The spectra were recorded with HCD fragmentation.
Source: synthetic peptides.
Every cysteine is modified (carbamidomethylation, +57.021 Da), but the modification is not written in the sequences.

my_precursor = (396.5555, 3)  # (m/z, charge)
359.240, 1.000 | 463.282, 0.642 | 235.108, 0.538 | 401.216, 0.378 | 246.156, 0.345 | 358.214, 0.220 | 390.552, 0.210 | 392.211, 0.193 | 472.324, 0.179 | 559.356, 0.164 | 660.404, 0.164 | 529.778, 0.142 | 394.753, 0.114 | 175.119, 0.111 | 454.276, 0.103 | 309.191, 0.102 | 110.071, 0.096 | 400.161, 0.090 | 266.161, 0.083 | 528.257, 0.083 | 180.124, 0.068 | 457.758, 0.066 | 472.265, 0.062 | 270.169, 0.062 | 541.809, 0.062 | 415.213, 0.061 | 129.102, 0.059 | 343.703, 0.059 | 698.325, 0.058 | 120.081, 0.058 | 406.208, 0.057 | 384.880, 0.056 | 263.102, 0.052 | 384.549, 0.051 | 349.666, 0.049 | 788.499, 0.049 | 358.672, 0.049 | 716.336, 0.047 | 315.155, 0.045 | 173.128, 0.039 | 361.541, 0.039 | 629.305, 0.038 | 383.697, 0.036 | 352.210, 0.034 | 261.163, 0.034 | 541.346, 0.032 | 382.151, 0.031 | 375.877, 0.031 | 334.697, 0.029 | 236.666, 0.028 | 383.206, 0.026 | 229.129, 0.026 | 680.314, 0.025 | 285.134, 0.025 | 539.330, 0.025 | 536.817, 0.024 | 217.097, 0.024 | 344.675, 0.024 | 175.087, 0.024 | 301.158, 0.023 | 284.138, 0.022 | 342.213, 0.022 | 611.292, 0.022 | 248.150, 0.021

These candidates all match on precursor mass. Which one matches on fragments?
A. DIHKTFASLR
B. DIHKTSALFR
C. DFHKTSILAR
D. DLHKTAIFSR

The peptide is DFHKTSILAR (C).

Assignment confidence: 99%
Identified fragments: [(175.119, "y1"), (246.156, "y2"), (359.240, "y3"), (180.124, "y3++"), (472.324, "y4"), (236.666, "y4++"), (559.356, "y5"), (660.404, "y6"), (788.499, "y7"), (394.753, "y7++"), (463.282, "y8++"), (309.191, "y8+++"), (536.817, "y9++"), (358.214, "y9+++"), (263.102, "b2"), (400.161, "b3"), (528.257, "b4"), (629.305, "b5"), (315.155, "b5++"), (716.336, "b6"), (358.672, "b6++"), (415.213, "b7++"), (229.129, "y2-NH3"), (342.213, "y3-NH3"), (541.346, "y5-H2O"), (454.276, "y8-H2O++"), (382.151, "b3-H2O"), (611.292, "b5-H2O"), (698.325, "b6-H2O"), (349.666, "b6-H2O++"), (406.208, "b7-H2O++"), (235.108, "a2"), (390.552, "p-H2O+++"), (266.161, "internal HK"), (285.134, "internal FH"), (110.071, "Imm-H"), (120.081, "Imm-F")]